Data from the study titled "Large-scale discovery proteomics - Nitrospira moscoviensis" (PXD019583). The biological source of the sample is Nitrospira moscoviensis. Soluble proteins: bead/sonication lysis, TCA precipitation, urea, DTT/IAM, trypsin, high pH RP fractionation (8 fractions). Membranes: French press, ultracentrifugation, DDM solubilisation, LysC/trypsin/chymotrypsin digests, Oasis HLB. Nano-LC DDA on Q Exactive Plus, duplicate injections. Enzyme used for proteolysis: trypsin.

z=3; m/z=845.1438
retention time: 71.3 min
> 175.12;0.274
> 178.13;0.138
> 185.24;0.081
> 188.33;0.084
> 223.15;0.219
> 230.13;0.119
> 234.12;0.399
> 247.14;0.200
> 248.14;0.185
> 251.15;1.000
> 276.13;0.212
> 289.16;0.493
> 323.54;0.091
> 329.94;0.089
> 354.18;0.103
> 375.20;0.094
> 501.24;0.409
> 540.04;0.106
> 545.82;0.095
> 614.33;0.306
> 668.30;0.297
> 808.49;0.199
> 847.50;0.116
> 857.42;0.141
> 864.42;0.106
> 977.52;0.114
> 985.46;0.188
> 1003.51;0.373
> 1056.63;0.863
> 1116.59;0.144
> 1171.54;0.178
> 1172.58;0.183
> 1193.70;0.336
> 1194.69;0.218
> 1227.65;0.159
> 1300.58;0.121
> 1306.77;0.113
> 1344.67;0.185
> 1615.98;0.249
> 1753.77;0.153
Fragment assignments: y1 at 175.12, a2 at 223.15, y4-NH3²⁺ at 230.13, b2 at 251.15, internal PAGQ at 354.18, b12²⁺ at 614.33, y15²⁺ at 808.49, y10 at 1056.63, y11 at 1193.70, b12 at 1227.65, y12 at 1306.77, y15 at 1615.98
Putative IDs:
* LHPAGQAQDPVLLHPIALSVITSR | probable, 90%
Modified residues: none; Calculated mass: 2532.4176 Da; Precursor error: -3.2 ppm; Bond coverage: 6 of 23; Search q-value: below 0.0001; Protein's organism: Nitrospira moscoviensis